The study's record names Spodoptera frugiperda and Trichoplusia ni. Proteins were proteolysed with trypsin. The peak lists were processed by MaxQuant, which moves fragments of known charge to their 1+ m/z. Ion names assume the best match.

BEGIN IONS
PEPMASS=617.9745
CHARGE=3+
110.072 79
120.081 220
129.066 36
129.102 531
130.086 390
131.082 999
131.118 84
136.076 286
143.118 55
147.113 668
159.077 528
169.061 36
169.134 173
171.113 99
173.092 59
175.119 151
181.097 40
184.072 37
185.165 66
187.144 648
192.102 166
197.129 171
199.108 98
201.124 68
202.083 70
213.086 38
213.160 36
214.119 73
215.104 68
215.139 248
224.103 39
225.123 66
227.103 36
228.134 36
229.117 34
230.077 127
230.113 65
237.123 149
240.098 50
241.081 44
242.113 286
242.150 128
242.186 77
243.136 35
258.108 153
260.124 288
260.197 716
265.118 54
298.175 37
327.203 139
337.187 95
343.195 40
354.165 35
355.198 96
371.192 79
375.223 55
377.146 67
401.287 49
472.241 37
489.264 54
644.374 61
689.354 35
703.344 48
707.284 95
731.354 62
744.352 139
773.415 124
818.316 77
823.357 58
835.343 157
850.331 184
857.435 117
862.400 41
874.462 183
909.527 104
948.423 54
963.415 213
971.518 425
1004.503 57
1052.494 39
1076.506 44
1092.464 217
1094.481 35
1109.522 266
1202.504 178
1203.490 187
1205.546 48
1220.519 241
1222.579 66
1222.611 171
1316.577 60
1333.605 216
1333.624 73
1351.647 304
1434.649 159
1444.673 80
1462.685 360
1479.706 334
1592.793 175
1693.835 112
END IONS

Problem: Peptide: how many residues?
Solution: The peptide has 16 residues.

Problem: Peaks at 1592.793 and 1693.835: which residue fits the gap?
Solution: A difference of 101.042 is observed; it matches threonine (T), residue mass 101.048.

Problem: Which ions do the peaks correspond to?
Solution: 147.11 (y1) | 260.20 (y2) | 375.22 (y3) | 489.26 (y4) | 1052.49 (y8) | 1109.52 (y9) | 1222.61 (y10) | 1351.65 (y11) | 1479.71 (y12) | 1592.79 (y13) | 1693.84 (y14) | 159.08 (b2) | 260.12 (b3) | 129.10 (y1-H2O) | 130.09 (y1-NH3) | 242.19 (y2-H2O) | 472.24 (y4-NH3) | 1462.69 (y12-NH3) | 731.35 (y12-H2O++) | 242.11 (b3-H2O) | 355.20 (b4-H2O) | 131.08 (a2) | 143.12 (LG-CO internal) | 171.11 (LG internal) | 173.09 (AT internal) | 187.14 (TL-CO internal) | 197.13 (TL-H2O internal) | 201.12 (DL-CO internal) | 202.08 (ND-CO internal) | 215.14 (TL internal) | 225.12 (EL-H2O internal) | 229.12 (DL internal) | 230.08 (ND internal) | 230.11 (QE-CO internal) | 240.10 (QE-H2O internal) | 242.15 (LQ internal) | 243.14 (EL internal) | 258.11 (QE internal) | 343.20 (TLQ internal) | 371.19 (LQE internal) | 136.08 (immonium Y)

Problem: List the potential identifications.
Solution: SATLQELGYRDENDLK
Posterior probability: 99%

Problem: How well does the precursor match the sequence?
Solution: Error +0.4 ppm vs. calculated m/z 617.9743.

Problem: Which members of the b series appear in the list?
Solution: b2 and b3.